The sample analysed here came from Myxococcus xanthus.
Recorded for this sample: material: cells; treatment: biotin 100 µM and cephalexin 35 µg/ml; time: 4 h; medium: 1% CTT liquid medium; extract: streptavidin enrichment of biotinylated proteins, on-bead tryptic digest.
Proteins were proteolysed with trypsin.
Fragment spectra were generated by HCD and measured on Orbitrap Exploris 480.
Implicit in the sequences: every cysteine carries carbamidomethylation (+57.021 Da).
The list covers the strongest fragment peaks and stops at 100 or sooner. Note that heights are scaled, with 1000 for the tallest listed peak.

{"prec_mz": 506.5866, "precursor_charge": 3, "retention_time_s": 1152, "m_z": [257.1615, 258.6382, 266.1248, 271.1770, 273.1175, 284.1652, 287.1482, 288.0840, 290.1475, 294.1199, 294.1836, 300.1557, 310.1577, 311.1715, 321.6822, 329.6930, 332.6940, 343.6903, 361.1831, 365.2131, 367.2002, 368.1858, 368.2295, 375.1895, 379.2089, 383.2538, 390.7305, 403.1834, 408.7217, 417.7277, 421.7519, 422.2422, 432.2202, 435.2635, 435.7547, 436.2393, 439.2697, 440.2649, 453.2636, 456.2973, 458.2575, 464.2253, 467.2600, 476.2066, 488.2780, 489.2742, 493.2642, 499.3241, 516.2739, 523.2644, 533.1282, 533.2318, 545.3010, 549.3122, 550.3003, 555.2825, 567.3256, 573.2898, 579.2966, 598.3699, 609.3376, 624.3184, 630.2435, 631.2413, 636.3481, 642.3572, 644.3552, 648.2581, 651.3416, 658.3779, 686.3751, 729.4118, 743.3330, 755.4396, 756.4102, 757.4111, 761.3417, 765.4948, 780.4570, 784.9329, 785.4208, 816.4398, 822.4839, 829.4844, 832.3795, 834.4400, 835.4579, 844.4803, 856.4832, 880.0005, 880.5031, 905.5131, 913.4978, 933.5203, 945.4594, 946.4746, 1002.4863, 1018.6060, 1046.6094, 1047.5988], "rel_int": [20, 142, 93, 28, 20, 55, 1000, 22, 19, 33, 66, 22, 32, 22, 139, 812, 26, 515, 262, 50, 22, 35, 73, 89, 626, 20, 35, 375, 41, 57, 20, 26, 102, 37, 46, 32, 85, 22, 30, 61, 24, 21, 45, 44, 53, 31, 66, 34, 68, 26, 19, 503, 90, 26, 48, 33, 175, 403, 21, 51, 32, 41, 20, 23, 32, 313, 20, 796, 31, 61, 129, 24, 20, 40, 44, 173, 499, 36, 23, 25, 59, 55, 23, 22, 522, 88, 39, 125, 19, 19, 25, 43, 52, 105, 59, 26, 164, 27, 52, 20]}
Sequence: HGAHLGIALDGDADR, 99%
Modified residues: none; Observed mass: 1516.738 Da
Assigned peaks: 258.6382 = b_5^2, 266.1248 = b_3, 273.1175 = y_2-17, 287.1482 = b_6^2, 288.0840 = internal-DGD, 290.1475 = y_2, 300.1557 = internal-ALD, 343.6903 = b_7^2, 361.1831 = y_3, 375.1895 = a_4, 379.2089 = b_8^2, 403.1834 = b_4, 435.7547 = b_9^2, 464.2253 = y_9-18^2, 476.2066 = y_4, 493.2642 = b_10^2, 533.2318 = y_5, 555.2825 = b_6-18, 573.2898 = b_6, 630.2435 = y_6-18, 648.2581 = y_6, 658.3779 = a_7, 686.3751 = b_7, 729.4118 = a_8, 743.3330 = y_7-18, 757.4111 = b_8, 761.3417 = y_7, 832.3795 = y_8, 945.4594 = y_9, 1002.4863 = y_10